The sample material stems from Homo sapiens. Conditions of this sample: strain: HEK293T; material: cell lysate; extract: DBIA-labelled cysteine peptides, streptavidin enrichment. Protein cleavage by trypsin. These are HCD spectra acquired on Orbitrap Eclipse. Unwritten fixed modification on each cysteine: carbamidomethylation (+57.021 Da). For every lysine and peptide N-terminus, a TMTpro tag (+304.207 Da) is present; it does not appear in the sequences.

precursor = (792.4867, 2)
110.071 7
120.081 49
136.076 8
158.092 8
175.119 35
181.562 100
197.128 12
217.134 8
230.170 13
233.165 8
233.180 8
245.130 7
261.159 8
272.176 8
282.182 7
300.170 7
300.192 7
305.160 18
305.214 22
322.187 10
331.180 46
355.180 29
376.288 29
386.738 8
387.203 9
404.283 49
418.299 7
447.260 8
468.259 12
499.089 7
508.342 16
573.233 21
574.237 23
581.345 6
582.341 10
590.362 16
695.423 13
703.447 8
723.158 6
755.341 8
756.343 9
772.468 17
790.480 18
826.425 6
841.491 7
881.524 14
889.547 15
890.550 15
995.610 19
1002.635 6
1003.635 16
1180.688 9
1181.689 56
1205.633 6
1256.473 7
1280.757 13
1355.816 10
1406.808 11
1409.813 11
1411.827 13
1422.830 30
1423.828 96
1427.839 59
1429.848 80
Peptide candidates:
1) VWLSVLFIFR - 50%
2) VWLSVIFIFR - 50%
Neutral mass: 1582.959 Da
Annotation for the leading candidate:
- 120.081: immonium F
- 404.283: b1
- 175.119: y1
- 376.288: a1
- 305.214: cleaved tag
- 305.160: y2-17
- 790.480: b4
- 772.468: b4-18
- 590.362: b2
- 890.550: b5 isotope
- 889.547: b5
- 881.524: y7
- 695.423: y5
- 582.341: y4
- 322.187: y2
- 387.203: int(WLS)
- 1180.688: y9
- 447.260: int(SVLF)
- 703.447: b3
- 158.092: y1-17
- 282.182: int(LSV-18)
- 300.192: int(LSV)
- 1002.635: b6